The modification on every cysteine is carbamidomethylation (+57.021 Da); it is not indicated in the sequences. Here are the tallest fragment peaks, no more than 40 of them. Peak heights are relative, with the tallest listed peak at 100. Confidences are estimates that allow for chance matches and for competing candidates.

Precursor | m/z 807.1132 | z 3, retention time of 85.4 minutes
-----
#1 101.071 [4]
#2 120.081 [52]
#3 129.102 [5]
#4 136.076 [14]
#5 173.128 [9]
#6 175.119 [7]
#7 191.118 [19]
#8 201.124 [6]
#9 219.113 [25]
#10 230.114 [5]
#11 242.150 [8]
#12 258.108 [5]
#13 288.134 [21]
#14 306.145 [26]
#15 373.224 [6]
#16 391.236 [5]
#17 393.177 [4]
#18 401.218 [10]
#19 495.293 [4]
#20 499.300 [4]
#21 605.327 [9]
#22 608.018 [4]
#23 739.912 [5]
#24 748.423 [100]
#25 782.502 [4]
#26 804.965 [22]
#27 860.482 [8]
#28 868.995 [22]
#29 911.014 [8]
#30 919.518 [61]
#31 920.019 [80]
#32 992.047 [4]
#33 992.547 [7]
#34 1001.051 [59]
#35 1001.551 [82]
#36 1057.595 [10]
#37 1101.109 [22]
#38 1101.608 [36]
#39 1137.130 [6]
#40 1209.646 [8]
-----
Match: FASLYTQIPGLYGPEGILPARR
Posterior probability: 0.90
PTMs: none
Molecular formula: C113H175N29O30
Calculated monoisotopic mass: 2418.3060 Da
Bonds covered: 9 of 21
Neutral mass: 2418.318 Da
Peak annotations:
m/z 748.423: y14 2+
m/z 1001.551: y18 2+ isotope
m/z 920.019: y17 2+ isotope
m/z 919.518: y17 2+
m/z 1001.051: y18 2+
m/z 120.081: imm(F)
m/z 1101.608: y20 2+ isotope
m/z 306.145: b3
m/z 219.113: b2
m/z 804.965: y15 2+
m/z 868.995: y16 2+
m/z 1101.109: y20 2+
m/z 288.134: b3-H2O
m/z 191.118: a2
m/z 136.076: imm(Y)
m/z 1057.595: y19 2+
m/z 401.218: b4-H2O
m/z 173.128: int. SL-CO
m/z 242.150: int. QI
m/z 860.482: y16-NH3 2+
m/z 992.547: y18-NH3 2+
m/z 175.119: y1
m/z 201.124: int. SL
m/z 739.912: y14-NH3 2+
m/z 230.114: int. TQ
m/z 101.071: imm(Q)
m/z 992.047: y18-H2O 2+
m/z 393.177: int. YTQ
m/z 782.502: y7

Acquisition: This one is from Homo sapiens. Sample conditions: extract: whole proteome; method: triplex SILAC (light/medium/heavy), basic reversed-phase fractionation, Q Exactive; silac mix: light DMSO, medium lenalidomide 1 uM, heavy lenalidomide 10 uM; fraction: 09. Fragmentation was done with HCD.